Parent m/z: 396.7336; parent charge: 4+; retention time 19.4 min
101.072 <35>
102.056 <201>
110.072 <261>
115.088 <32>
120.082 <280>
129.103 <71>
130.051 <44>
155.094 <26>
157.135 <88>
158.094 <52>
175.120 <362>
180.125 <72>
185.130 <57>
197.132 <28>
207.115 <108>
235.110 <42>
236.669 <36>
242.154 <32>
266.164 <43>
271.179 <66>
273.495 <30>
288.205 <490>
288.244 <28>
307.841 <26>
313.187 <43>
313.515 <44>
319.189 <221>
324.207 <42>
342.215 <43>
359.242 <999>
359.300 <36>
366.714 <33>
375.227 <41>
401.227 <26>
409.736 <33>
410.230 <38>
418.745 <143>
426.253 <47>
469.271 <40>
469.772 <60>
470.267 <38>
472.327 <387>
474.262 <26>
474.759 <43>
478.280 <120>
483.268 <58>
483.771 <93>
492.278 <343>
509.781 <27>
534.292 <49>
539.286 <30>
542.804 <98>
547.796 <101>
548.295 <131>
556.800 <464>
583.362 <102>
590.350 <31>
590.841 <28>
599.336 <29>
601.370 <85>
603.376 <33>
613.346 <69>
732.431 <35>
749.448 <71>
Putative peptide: HKNKLQSFELALR, probability 0.99
PTMs: none | Formula: C71H118N22O19 | Mass error: +6.9 ppm | Explained intensity: 78% | Cleavages seen: 8 of 12 | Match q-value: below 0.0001 | Residues whose order the peaks leave open: H1-K2, N3-Q6
Annotation:
* 175.120 = y1
* 288.205 = y2
* 359.242 = y3
* 180.125 = y3^2
* 472.327 = y4
* 236.669 = y4^2
* 601.370 = y5
* 266.164 = b2
* 749.448 = b6
* 375.227 = b6^2
* 418.745 = b7^2
* 492.278 = b8^2
* 556.800 = b9^2
* 613.346 = b10^2
* 158.094 = y1-NH3
* 271.179 = y2-NH3
* 342.215 = y3-NH3
* 583.362 = y5-H2O
* 603.376 = b5-H2O
* 366.714 = b6-NH3^2
* 409.736 = b7-H2O^2
* 410.230 = b7-NH3^2
* 483.268 = b8-H2O^2
* 547.796 = b9-H2O^2
* 157.135 = internal-LA-CO
* 185.130 = internal-LA
* 207.115 = internal-SF-CO
* 235.110 = internal-SF
* 101.072 = imm(Q)
* 102.056 = imm(E)
* 110.072 = imm(H)
* 120.082 = imm(F)
* 548.295 = b9-H2O^2 isotope

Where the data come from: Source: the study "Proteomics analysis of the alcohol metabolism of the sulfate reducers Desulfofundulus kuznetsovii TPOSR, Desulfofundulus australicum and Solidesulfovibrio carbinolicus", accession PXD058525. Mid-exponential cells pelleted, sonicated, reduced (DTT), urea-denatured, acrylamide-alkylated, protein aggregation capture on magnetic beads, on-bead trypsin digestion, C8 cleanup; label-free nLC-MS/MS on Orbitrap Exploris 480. Conditions of this sample: material: cells; genotype: wild type; treatment: electron donor: ethanol; dose: 20 mM; medium: sulfate basal medium with cobalt and vitamin B12; time: mid-exponential phase. The proteins had been digested by trypsin. Acquisition details: instrument Orbitrap Exploris 480, fragmentation HCD.